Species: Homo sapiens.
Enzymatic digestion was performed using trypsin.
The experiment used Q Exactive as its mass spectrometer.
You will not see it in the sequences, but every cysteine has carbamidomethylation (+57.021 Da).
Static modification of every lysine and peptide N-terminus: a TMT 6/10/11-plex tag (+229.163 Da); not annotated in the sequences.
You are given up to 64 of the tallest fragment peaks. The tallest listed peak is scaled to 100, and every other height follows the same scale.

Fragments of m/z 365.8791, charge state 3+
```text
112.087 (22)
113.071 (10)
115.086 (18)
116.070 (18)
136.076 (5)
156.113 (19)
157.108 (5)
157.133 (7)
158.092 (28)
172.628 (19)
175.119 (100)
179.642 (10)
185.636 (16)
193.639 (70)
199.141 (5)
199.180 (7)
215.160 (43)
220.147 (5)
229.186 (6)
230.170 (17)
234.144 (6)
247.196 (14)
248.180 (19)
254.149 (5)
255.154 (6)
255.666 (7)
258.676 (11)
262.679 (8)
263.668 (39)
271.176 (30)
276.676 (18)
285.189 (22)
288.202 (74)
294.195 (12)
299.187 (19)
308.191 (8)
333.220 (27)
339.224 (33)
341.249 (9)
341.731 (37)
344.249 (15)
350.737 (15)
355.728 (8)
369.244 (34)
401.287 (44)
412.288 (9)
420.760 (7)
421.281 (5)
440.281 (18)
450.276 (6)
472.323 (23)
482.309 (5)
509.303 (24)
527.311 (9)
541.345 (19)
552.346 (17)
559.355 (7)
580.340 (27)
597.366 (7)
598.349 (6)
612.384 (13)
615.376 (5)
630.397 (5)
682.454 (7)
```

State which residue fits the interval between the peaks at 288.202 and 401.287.
Here the gap is 113.085, a match for leucine or isoleucine (L/I) with its residue mass of 113.084.

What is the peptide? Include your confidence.
RAS[Phospho]AILR
Est. probability: 98%

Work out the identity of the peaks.
  175.12 y1+
  288.20 y2+
  401.29 y3+
  472.32 y4+
  193.64 b1++
  157.11 y1-H2O+
  158.09 y1-NH3+
  271.18 y2-NH3+
  541.35 y5-H3PO4+
  612.38 y6-H3PO4+
  440.28 b2-NH3+
  263.67 b3-H3PO4++
  597.37 b4-H3PO4+
  299.19 b4-H3PO4++
  355.73 b5-H3PO4++
  333.22 precursor-H3PO4+++
  112.09 imm(R-NH3)
  230.17 whole tag

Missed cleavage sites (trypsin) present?
Missed after R1; count 1.

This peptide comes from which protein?
Large ribosomal subunit protein eL28 (RPL28, P46779), residues 113 to 119.

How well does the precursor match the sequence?
From the calculated m/z, 365.8794, an error of -0.9 ppm follows.